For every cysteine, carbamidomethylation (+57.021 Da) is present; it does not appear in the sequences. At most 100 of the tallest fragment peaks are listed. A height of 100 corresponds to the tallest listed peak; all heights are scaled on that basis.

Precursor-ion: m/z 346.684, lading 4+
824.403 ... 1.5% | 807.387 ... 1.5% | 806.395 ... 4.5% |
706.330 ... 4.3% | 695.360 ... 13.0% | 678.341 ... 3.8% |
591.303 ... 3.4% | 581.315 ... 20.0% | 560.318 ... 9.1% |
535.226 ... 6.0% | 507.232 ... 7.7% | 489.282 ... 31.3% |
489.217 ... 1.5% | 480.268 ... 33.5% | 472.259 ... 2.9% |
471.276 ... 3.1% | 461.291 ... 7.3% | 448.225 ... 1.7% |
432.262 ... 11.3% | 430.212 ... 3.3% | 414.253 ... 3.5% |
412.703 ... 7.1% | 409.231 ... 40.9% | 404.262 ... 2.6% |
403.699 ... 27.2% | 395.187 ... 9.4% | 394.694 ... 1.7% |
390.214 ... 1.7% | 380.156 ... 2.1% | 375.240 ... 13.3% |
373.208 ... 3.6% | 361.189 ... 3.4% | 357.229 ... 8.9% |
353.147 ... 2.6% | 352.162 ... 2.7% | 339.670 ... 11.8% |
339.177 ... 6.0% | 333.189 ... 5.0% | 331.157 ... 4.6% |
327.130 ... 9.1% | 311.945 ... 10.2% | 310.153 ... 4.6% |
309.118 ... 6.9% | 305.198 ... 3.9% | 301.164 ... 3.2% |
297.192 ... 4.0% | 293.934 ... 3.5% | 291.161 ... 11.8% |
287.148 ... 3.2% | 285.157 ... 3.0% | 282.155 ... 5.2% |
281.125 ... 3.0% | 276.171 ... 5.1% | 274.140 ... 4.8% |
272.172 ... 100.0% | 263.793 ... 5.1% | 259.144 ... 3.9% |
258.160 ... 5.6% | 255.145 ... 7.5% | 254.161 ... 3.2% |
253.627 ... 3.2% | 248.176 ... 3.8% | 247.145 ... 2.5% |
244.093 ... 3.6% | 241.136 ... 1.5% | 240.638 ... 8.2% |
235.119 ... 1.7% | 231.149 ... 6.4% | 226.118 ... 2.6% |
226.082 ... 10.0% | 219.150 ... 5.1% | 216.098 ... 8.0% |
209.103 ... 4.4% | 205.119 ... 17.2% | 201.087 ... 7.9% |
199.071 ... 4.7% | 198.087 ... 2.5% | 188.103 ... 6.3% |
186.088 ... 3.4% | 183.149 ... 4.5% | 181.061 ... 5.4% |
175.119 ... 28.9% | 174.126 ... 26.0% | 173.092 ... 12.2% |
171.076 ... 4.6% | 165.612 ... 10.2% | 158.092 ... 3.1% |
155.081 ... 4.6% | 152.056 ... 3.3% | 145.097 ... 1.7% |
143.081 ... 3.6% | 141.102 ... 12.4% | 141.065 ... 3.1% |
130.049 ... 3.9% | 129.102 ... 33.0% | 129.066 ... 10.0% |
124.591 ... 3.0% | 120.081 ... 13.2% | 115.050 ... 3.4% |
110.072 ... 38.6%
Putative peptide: KFVGGAENTAHPR
Estimated probability: 99%
Modified residues: none | Backbone bonds with an ion: 11 of 12 | Protein match: Insulin-like growth factor-binding protein 5 (IGFBP5, P24593) | Position in protein: 164-176 | Protein's organism: Homo sapiens | Order not fixed by the main ion series: K1-F2
Peak assignments: {"110.072": "immonium H", "115.050": "GG internal", "120.081": "immonium F", "129.066": "GA internal", "145.097": "TA-CO internal", "155.081": "TA-H2O internal", "158.092": "y(1)-NH3", "173.092": "TA internal", "175.119": "y(1)", "186.088": "GGA internal", "188.103": "NT-CO internal", "198.087": "NT-H2O internal", "201.087": "AE internal", "205.119": "y(3)^2", "209.103": "AH internal", "216.098": "NT internal", "219.150": "FV-CO internal", "226.082": "EN-H2O internal", "235.119": "HP internal", "240.638": "y(4)^2", "244.093": "EN internal", "247.145": "FV internal", "248.176": "a(2)", "254.161": "y(2)-H2O", "255.145": "y(2)-NH3", "258.160": "b(2)-H2O", "259.144": "b(2)-NH3", "272.172": "y(2)", "276.171": "b(2)", "282.155": "y(5)-H2O^2", "285.157": "VGGA internal", "291.161": "y(5)^2", "310.153": "TAH internal", "339.177": "y(6)-H2O^2", "339.670": "y(6)-NH3^2", "357.229": "b(3)-H2O", "361.189": "FVGG internal", "375.240": "b(3)", "403.699": "y(7)-H2O^2", "409.231": "y(3)", "412.703": "y(7)^2", "414.253": "b(4)-H2O", "432.262": "b(4)", "448.225": "y(8)^2", "461.291": "a(5)", "471.276": "b(5)-H2O", "472.259": "b(5)-NH3", "480.268": "y(4)", "489.282": "b(5)", "560.318": "b(6)", "581.315": "y(5)", "695.360": "y(6)", "806.395": "y(7)-H2O", "824.403": "y(7)"}

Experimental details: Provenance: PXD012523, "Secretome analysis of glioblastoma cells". This one is from Homo sapiens. The study asks which proteins glioblastoma cells secrete under hypoxia in a PERK-dependent way. Conditioned serum-free media from LN308 cells were collected after 72 h under hypoxia or normoxia, with or without the PERK inhibitor GSK2606414, and analysed by label-free shotgun proteomics. Sample details: strain: LN308 glioblastoma cell line; material: conditioned medium (secretome); medium: serum-free DMEM; extract: ethanol-precipitated proteins, tryptic digest. Digestion: trypsin. Instrument: Q Exactive (fragmentation by HCD).